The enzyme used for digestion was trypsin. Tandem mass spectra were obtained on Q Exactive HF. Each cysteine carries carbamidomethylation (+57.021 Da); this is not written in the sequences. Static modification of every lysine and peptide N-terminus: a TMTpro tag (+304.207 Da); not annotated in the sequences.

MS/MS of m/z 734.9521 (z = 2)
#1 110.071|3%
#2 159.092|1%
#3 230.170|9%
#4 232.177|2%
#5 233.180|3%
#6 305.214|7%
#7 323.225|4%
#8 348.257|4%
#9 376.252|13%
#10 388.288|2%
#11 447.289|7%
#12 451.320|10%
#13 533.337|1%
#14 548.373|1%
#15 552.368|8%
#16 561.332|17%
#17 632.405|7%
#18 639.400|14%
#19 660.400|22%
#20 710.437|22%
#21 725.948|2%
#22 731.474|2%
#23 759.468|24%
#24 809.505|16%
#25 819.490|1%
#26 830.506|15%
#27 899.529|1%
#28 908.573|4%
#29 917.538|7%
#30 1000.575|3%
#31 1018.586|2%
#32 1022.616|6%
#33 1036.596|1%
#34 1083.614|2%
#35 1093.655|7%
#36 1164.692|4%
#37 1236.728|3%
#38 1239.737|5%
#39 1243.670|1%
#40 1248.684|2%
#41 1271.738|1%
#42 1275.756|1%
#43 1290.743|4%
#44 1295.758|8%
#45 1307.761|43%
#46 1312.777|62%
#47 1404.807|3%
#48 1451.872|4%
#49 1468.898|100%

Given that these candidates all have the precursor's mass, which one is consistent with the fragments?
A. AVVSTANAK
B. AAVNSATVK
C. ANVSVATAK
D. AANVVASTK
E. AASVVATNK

The answer is D, AANVVASTK.

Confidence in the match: 0.99
Peak labels: y1 451.320 | y2 552.368 | y3 639.400 | y4 710.437 | y5 809.505 | y6 908.573 | y7 1022.616 | y8 1093.655 | b1 376.252 | b2 447.289 | b3 561.332 | b4 660.400 | b5 759.468 | b6 830.506 | b7 917.538 | b8 1018.586 | b7-H2O 899.529 | b8-H2O 1000.575 | a1 348.257 | a3 533.337 | a4 632.405 | a5 731.474 | precursor-H2O++ 725.948 | precursor 1468.898 | intact tag 305.214